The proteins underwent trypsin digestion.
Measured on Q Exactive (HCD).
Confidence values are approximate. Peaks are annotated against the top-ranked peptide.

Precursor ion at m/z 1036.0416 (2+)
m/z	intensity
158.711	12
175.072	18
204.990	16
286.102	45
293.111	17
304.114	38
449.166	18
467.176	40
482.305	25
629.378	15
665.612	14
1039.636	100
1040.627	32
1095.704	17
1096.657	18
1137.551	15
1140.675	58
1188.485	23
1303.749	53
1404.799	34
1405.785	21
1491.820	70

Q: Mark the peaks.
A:
482.31: y4
629.38: y5
1039.64: y9
1140.68: y10
1303.75: y11
1404.80: y12
1491.82: y13
175.07: b2
304.11: b3
467.18: b4
286.10: b3-H2O
449.17: b4-H2O
293.11: internal EY

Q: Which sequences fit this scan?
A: SSEYISTYTPSLLFPIPR
How sure: secure, 99%
Also possible: n/a

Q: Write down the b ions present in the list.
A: b2, b3 and b4.